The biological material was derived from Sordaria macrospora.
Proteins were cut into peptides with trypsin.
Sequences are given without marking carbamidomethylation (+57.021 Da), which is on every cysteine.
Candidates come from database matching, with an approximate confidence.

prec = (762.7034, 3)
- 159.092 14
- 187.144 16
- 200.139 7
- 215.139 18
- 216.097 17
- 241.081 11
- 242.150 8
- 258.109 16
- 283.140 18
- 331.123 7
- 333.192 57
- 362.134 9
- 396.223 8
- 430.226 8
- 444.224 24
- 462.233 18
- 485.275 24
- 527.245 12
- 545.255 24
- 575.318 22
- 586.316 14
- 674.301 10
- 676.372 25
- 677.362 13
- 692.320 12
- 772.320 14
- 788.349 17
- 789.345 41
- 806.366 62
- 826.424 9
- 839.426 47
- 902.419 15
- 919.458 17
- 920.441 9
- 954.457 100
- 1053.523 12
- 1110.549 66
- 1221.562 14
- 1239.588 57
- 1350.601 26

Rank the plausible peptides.
LTNTDFNIQEGVDYTLEWK
Certainty: secure, 99%

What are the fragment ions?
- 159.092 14 imm W
- 187.144 16 a2
- 200.139 7 n/a
- 215.139 18 b2
- 216.097 17 internal TN
- 241.081 11 n/a
- 242.150 8 internal IQ
- 258.109 16 internal QE
- 283.140 18 n/a
- 331.123 7 internal NTD
- 333.192 57 y2
- 362.134 9 n/a
- 396.223 8 n/a
- 430.226 8 b4
- 444.224 24 y3-18
- 462.233 18 y3
- 485.275 24 n/a
- 527.245 12 b5-18
- 545.255 24 b5
- 575.318 22 y4
- 586.316 14 n/a
- 674.301 10 n/a
- 676.372 25 y5
- 677.362 13 n/a
- 692.320 12 b6
- 772.320 14 n/a
- 788.349 17 b7-18
- 789.345 41 b7-17
- 806.366 62 b7
- 826.424 9 n/a
- 839.426 47 y6
- 902.419 15 b8-17
- 919.458 17 b8
- 920.441 9 n/a
- 954.457 100 y7
- 1053.523 12 y8
- 1110.549 66 y9
- 1221.562 14 n/a
- 1239.588 57 y10
- 1350.601 26 n/a

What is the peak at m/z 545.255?
Identity of m/z 545.255: b5 - the first 5 residues (LTNTD), charge 1+.

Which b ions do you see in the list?
b2, b4, b5, b6, b7 and b8.

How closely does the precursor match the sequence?
Calc. m/z 762.7023, error +1.4 ppm.